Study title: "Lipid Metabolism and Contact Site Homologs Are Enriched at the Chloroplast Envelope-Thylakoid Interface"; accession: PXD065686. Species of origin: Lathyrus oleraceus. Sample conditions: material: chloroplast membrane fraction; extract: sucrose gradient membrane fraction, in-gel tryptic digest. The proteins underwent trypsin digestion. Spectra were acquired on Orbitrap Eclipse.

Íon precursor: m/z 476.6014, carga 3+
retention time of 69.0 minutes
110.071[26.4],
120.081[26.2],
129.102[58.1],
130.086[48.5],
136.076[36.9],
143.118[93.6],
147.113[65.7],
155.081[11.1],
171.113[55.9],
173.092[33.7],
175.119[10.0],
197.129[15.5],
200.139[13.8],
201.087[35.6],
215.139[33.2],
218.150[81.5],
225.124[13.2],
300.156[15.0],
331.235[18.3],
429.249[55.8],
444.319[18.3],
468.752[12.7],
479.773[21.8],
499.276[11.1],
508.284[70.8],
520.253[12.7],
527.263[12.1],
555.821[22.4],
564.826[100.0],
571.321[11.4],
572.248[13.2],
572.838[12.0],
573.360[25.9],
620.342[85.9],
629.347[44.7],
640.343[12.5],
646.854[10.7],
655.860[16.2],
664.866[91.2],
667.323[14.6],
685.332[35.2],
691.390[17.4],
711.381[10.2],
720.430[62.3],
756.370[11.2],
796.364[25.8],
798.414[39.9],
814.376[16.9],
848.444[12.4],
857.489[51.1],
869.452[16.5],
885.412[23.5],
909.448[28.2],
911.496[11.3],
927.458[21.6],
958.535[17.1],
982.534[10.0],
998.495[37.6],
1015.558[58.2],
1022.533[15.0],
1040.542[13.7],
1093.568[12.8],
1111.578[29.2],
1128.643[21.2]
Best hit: VAELGTHFELLAK
Estimated confidence: 0.99
Modifications: none | Chemical formula: C66H106N16O19 | Monoisotopic mass: 1426.7820 Da | Error: +0.2 ppm | Backbone bonds with an ion: 12 of 12 | Taxon: Pisum sativum | Residues the ladder does not order: none
Fragment annotation: 147.113 is y1 | 218.150 is y2 | 331.235 is y3 | 444.319 is y4 | 573.360 is y5 | 720.430 is y6 | 857.489 is y7 | 429.249 is y7++ | 958.535 is y8 | 479.773 is y8++ | 1015.558 is y9 | 508.284 is y9++ | 1128.643 is y10 | 564.826 is y10++ | 629.347 is y11++ | 664.866 is y12++ | 171.113 is b2 | 300.156 is b3 | 129.102 is y1-H2O | 130.086 is y1-NH3 | 200.139 is y2-H2O | 499.276 is y9-H2O++ | 555.821 is y10-H2O++ | 620.342 is y11-H2O++ | 655.860 is y12-H2O++ | 143.118 is a2 | 173.092 is int(AE-CO) | 201.087 is int(AE) | 527.263 is int(HFEL) | 110.071 is immonium H | 120.081 is immonium F